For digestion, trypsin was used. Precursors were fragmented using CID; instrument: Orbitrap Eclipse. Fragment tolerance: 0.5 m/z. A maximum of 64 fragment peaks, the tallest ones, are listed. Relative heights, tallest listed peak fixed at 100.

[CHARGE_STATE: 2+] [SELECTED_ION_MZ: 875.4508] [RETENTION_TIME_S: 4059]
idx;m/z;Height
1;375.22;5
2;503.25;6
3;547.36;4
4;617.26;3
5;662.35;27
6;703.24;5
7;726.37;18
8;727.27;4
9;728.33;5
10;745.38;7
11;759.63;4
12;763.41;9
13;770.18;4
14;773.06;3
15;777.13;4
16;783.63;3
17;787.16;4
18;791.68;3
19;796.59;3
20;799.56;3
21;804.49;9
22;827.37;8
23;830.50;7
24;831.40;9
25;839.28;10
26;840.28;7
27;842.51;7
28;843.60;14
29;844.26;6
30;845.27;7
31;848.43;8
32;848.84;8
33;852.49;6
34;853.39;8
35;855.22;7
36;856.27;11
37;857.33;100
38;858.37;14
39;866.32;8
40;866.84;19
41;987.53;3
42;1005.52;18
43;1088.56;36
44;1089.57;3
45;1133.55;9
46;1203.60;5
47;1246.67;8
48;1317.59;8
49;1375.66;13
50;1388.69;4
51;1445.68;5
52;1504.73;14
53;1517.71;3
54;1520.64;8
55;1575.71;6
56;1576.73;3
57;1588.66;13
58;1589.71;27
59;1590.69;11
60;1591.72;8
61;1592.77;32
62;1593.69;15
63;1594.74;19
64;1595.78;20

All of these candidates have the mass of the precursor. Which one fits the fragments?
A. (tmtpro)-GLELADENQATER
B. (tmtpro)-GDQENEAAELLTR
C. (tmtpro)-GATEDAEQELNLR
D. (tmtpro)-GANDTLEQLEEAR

D = (tmtpro)-GANDTLEQLEEAR. b and y ions that find a matching peak: 2 for A, 4 for B, 3 for C and 17 for D.

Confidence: 99%
Peaks accounted for:
* 375.22 = y3
* 617.26 = y5
* 1088.56 = y9
* 1203.60 = y10
* 1317.59 = y11
* 1388.69 = y12
* 547.36 = b3
* 662.35 = b4
* 763.41 = b5
* 1005.52 = b7
* 1133.55 = b8
* 1246.67 = b9
* 1375.66 = b10
* 1504.73 = b11
* 1575.71 = b12
* 728.33 = y6-17
* 857.33 = y7-17
* 866.32 = precursor-18(2+)
* 858.37 = y7-17 isotope
* 1089.57 = y9 isotope
* 1576.73 = b12 isotope